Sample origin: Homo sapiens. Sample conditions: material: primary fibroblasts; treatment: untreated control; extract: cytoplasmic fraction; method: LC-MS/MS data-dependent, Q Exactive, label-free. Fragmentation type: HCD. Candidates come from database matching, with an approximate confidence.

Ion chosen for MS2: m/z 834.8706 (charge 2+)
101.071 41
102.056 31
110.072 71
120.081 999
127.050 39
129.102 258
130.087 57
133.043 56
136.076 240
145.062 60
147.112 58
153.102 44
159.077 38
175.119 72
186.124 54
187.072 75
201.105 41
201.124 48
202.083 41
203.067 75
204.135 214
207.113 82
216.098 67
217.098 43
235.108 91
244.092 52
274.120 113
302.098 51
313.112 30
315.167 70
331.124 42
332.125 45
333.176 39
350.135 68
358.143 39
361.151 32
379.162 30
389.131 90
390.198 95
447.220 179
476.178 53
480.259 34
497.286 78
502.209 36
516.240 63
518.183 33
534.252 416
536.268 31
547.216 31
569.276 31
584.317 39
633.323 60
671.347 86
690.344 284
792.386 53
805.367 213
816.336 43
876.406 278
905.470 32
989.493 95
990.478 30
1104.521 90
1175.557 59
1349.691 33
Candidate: GSFSDADLADGVSGGEGK - 99%
Modifications: none
Formula: C68H105N19O30
Theoretical neutral mass: 1667.7275 Da
From protein: CD99 antigen (CD99, P14209)
Position in protein: 88-105
Species: Homo sapiens
Precursor neutral mass: 1667.727 Da
Residues whose order the peaks leave open: G1-S2, F3-S4
Labelled peaks:
120.081	F immonium
534.252	y6
690.344	y8
876.406	y10
129.102	y1-H2O
204.135	y2
805.367	y9
447.220	y5
274.120	b3-H2O
989.493	y11
390.198	y4
235.108	int SF
389.131	int SDAD
1104.521	y12
207.113	int SF-CO
203.067	int SD
187.072	int DA
315.167	y3-H2O
350.135	int FSD
516.240	y6-H2O
145.062	b2
633.323	y7
1175.557	y13
147.112	y1
130.087	y1-NH3
186.124	y2-H2O
476.178	b5-H2O
244.092	int ADG
302.098	int DAD
332.125	int FSD-H2O
217.098	int SF-H2O
331.124	int SGGE
202.083	int SGG
127.050	b2-H2O
333.176	y3
159.077	int DA-CO
361.151	b4-H2O
547.216	b6-H2O
102.056	E immonium
379.162	b4